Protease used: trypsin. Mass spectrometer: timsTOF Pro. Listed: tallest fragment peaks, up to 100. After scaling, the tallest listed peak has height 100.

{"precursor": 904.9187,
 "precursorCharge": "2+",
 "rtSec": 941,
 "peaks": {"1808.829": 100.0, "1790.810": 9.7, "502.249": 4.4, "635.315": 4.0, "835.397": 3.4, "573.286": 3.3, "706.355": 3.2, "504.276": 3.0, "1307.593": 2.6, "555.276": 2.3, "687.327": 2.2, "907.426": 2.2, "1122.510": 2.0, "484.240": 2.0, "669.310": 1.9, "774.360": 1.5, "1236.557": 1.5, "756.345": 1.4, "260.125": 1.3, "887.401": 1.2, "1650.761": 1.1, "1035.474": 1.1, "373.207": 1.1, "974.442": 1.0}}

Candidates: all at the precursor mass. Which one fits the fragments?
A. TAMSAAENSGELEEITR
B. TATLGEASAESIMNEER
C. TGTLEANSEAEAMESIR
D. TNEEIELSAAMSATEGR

Option C: TGTLEANSEAEAMESIR. Counting the matched b and y ions gives 0 for A, 2 for B, 16 for C and 0 for D.

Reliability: 99%
Peaks accounted for: 260.125 = b3; 373.207 = b4; 484.240 = b5-H2O; 502.249 = b5; 504.276 = y4; 555.276 = b6-H2O; 573.286 = b6; 635.315 = y5; 669.310 = b7-H2O; 687.327 = b7; 706.355 = y6; 756.345 = b8-H2O; 774.360 = b8; 835.397 = y7; 974.442 = b10; 1035.474 = y9; 1122.510 = y10; 1236.557 = y11; 1307.593 = y12; 1650.761 = y15; 1808.829 = precursor